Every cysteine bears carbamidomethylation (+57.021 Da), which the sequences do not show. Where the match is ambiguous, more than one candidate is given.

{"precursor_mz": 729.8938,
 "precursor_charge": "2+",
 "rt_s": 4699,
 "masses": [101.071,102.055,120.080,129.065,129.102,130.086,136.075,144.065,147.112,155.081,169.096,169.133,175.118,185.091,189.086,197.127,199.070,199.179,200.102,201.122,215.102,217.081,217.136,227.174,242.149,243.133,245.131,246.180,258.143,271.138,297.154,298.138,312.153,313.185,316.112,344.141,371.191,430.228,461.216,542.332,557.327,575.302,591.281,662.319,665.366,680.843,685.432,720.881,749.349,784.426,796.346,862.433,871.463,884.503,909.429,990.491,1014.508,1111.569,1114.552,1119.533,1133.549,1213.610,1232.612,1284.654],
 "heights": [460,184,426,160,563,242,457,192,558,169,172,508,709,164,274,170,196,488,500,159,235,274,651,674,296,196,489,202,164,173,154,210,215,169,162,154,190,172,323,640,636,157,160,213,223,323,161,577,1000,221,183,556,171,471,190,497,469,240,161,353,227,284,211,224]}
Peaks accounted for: 749.35 [y7] | 175.12 [y1] | 227.17 [b2] | 862.43 [y8] | 990.49 [y9] | 199.18 [a2] | 101.07 [immonium Q] | 1119.53 [y10] | 662.32 [y6] | 1232.61 [y11] | 371.19 [internal-LEQ] | 102.06 [immonium E] | 591.28 [y5]
Match: LLLEQISANSQSR (high)
Mods: none
Formula: C61H107N19O22
Calculated mass: 1457.7838 Da
Mass error: -7.4 ppm
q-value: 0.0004

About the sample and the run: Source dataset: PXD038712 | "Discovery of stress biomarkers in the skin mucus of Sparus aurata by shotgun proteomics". The sample was prepared from Sparus aurata. The peptides come from proteins digested with trypsin. The instrument was Q Exactive.